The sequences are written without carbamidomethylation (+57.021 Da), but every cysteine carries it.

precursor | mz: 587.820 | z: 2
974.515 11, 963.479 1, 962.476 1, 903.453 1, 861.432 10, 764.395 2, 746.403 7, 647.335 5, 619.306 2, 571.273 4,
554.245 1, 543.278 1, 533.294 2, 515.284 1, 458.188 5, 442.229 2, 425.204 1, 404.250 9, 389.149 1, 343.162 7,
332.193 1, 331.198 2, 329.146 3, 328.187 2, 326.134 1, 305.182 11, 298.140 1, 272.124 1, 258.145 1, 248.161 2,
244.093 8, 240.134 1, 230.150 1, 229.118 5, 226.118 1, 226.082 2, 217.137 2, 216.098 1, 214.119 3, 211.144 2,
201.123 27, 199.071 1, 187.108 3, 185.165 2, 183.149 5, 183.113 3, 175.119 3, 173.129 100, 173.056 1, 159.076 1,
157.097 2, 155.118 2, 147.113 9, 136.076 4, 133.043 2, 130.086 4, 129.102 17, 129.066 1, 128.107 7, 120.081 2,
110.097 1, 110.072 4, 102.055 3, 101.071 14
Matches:
  TVLDVNEVGTK	0.99
Modifications: none
Formula: C50H87N13O19
Share of listed intensity explained: 76%
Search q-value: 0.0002
Protein match: Serpin family A member 4 (Serpina4, A0ABK0LIE8)
Taxon: Rattus norvegicus
Precursor neutral mass: 1173.625 Da
Residues the ladder does not order: T1-V2
Ions assigned: 102.055 E immonium; 129.102 y1-H2O; 130.086 y1-NH3; 147.113 y1; 157.097 VG internal; 159.076 GT internal; 173.129 a2; 183.113 b2-H2O; 201.123 b2; 214.119 VN internal; 216.098 NE-CO internal; 226.082 NE-H2O internal; 229.118 LD internal; 230.150 y2-H2O; 244.093 NE internal; 248.161 y2; 258.145 y5-H2O++; 305.182 y3; 328.187 VLD internal; 329.146 DVN internal; 343.162 VNE internal; 404.250 y4; 442.229 LDVN internal; 458.188 DVNE internal; 515.284 y5-H2O; 533.294 y5; 647.335 y6; 746.403 y7; 861.432 y8; 974.515 y9

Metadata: The sample comes from Rattus norvegicus. The digest was prepared with trypsin.